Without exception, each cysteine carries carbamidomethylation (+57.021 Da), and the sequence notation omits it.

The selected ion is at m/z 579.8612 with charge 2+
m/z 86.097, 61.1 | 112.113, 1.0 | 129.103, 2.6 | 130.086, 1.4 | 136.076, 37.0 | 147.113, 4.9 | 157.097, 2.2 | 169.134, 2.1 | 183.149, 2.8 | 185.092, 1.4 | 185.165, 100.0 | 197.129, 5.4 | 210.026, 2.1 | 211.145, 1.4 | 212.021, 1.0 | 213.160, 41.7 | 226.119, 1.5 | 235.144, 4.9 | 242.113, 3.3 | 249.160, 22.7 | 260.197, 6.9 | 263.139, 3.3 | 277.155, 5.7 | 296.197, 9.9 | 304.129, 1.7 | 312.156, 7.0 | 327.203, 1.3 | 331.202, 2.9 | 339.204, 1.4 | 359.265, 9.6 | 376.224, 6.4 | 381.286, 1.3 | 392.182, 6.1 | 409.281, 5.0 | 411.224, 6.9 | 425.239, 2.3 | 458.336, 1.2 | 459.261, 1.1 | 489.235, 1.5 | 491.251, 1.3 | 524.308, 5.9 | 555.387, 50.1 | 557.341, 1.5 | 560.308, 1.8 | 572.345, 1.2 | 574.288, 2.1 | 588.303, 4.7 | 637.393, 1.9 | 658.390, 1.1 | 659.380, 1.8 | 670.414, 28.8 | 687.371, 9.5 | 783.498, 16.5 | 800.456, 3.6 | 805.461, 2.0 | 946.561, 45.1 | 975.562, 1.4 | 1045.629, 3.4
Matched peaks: 147.113 is y(1) | 260.197 is y(2) | 359.265 is y(3) | 458.336 is y(4) | 555.387 is y(5) | 670.414 is y(6) | 783.498 is y(7) | 946.561 is y(8) | 1045.629 is y(9) | 213.160 is b(2) | 376.224 is b(3) | 800.456 is b(7) | 129.103 is y(1)-H2O | 130.086 is y(1)-NH3 | 185.165 is a(2) | 169.134 is int PV-CO | 197.129 is int PV | 235.144 is int VY-CO | 249.160 is int YI-CO | 263.139 is int VY | 277.155 is int YI | 296.197 is int PVV | 312.156 is int DPV | 392.182 is int YID | 409.281 is int PVVL | 411.224 is int DPVV | 425.239 is int IDPV | 489.235 is int YIDP | 491.251 is int VYID | 86.097 is L/I immonium | 136.076 is Y immonium
Interpretation: LVYIDPVVLK, 99%
PTMs: none
Elemental formula: C57H95N11O14
Theoretical neutral mass: 1157.7060 Da
Precursor error: +1.6 ppm
Share of listed intensity explained: 89%
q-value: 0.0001
From protein: 3-dehydroquinate synthase (aroB, P73997)
Position in protein: 164-173
Order not fixed by the main ion series: none

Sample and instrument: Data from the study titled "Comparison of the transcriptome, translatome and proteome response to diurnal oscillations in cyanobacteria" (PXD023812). This one is from Synechocystis sp. PCC 6803 substr. GT-I. Experimental condition: strain: PCC 6803 substrain GT-I; material: cells; medium: BG-11; setting: turbidostat photobioreactor, artificial day-night light regime, 7% CO2. The digest was prepared with trypsin. Instrument = Q Exactive HF; fragmentation = HCD.